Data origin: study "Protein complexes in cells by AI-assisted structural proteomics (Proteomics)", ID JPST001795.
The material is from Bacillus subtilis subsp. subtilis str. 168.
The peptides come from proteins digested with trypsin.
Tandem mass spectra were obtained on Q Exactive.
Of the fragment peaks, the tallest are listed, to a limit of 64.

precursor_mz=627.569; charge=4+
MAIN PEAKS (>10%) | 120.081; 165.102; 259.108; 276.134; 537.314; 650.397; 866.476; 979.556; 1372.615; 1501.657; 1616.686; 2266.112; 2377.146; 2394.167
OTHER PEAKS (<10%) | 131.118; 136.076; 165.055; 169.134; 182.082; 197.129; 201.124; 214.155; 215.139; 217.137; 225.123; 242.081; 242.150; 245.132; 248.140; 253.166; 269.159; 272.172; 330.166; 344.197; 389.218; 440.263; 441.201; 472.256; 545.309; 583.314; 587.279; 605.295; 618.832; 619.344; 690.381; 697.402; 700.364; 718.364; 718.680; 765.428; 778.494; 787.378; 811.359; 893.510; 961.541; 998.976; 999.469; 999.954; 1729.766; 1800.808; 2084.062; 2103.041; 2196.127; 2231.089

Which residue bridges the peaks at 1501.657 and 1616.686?
A gap of 115.029 fits aspartate (D), residue mass 115.027.

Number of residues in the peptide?
The peptide has 20 residues.

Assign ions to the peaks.
182.08 [y1+] | 811.36 [y6+] | 1372.62 [y10+] | 1501.66 [y11+] | 1616.69 [y12+] | 1729.77 [y13+] | 1800.81 [y14+] | 998.98 [y16++] | 2266.11 [y18+] | 2394.17 [y19+] | 242.15 [b2+] | 778.49 [b7+] | 2377.15 [y19-NH3+] | 225.12 [b2-NH3+] | 214.16 [a2+] | 169.13 [internal PV-CO] | 197.13 [internal PV] | 120.08 [imm. F] | 136.08 [imm. Y] | 999.47 [y16++ iso1]

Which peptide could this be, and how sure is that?
IQLRPVAIDEERFENRPMMY
Conf.: confident
Alternative assignments: none found

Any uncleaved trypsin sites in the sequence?
The number of missed sites is 1: after R12.